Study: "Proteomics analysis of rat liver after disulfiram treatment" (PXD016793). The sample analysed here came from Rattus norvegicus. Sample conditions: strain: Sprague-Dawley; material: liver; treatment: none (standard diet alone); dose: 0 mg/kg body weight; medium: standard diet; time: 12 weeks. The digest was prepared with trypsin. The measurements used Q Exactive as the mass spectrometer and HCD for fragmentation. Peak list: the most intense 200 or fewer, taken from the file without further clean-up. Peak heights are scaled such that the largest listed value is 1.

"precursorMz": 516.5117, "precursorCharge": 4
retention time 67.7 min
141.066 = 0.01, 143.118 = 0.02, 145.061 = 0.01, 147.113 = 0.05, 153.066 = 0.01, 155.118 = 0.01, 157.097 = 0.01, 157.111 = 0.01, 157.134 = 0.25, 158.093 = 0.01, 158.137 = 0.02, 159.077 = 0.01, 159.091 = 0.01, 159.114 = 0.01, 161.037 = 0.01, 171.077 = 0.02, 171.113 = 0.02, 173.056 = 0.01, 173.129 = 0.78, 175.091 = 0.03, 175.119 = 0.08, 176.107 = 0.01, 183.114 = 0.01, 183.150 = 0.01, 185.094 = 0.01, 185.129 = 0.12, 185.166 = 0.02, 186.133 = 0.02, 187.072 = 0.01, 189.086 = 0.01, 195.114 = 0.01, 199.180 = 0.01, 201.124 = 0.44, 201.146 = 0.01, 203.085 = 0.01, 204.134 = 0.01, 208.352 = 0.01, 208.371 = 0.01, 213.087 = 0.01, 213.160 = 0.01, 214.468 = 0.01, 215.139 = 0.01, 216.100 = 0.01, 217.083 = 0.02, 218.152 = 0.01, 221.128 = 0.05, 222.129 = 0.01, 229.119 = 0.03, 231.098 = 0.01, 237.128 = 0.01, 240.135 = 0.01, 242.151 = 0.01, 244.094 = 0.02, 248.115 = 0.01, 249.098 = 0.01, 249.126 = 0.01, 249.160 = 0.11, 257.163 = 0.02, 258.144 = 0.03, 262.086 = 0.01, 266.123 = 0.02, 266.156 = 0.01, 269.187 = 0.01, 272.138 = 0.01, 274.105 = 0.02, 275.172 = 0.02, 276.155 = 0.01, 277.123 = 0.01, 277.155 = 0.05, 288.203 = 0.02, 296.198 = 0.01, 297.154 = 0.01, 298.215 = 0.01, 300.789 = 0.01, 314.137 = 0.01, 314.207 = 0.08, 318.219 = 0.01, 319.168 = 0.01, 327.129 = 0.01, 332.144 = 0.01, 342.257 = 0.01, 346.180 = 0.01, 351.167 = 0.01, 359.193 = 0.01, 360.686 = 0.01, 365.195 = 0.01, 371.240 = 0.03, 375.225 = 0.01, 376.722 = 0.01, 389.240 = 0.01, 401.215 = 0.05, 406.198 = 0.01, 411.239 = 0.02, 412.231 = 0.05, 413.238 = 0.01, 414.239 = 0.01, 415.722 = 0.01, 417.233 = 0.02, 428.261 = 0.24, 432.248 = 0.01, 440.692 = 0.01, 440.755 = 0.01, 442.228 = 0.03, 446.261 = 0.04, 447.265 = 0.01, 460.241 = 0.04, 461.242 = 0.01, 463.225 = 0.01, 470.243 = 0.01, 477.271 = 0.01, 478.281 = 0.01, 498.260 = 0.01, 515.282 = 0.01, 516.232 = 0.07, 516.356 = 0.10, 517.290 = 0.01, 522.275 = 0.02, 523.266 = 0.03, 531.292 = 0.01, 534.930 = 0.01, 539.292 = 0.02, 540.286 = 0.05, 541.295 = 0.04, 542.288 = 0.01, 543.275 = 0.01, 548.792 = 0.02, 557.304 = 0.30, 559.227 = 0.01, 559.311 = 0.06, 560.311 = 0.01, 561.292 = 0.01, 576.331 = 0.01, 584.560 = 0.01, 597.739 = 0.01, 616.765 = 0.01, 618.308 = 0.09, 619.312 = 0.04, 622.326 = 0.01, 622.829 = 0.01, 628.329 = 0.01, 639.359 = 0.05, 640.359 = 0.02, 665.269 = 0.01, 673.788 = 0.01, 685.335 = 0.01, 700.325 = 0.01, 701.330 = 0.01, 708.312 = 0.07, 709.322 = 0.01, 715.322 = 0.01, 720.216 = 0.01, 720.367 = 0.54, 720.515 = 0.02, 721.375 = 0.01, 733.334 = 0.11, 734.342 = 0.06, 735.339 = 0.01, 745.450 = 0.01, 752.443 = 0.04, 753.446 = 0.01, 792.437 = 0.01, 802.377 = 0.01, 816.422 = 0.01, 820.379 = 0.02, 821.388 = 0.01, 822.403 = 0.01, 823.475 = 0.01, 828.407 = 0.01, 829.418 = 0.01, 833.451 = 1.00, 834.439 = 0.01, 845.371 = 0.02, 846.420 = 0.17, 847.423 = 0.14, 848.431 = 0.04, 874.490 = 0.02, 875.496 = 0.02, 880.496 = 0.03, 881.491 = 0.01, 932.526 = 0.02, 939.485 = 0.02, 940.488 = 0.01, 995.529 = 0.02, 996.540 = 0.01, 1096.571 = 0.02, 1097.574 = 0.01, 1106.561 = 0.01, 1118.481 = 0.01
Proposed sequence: KTETVC(cam)TFTDGALVQHQK
Est. probability: 90%
Elemental formula: C88H143N25O30S | Theoretical neutral mass: 2062.0153 Da | Intensity explained: 11% | Cleavages seen: 14 of 17 | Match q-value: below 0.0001 | Species: Rattus norvegicus | Measured neutral mass: 2062.018 Da
What each peak is: y1 at 147.113; y2-18 at 257.163; y2-17 at 258.144; y2 at 275.172; b6-18^2+ at 351.167; b3 at 359.193; y6^2+ at 376.722; y3 at 412.231; a4 at 432.248; y8^2+ at 440.755; b4-18 at 442.228; b4 at 460.241; b4 13C at 461.242; y4-18 at 522.275; y4-17 at 523.266; y4 at 540.286; b5-17 at 542.288; y10^2+ at 548.792; b5 at 559.311; b5 13C at 560.311; y11^2+ at 622.326; y11^2+ 13C at 622.829; y5 at 639.359; y5 13C at 640.359; y6 at 752.443; y6 13C at 753.446; b7-18 at 802.377; b7 at 820.379; b7 13C at 821.388; y7 at 823.475; y8 at 880.496; y9 at 995.529; y9 13C at 996.540; y10 at 1096.571; y10 13C at 1097.574
Apparently also in the isolation window: TVLYEGPVR, 2+, precursor 517.29. Ions: y1 at 175.119; b2 at 201.124; b3 at 314.207; y3 at 371.240; y4 at 428.261; b4 at 477.271; y5 at 557.304; y6 at 720.367; y7 at 833.451; y8 at 932.526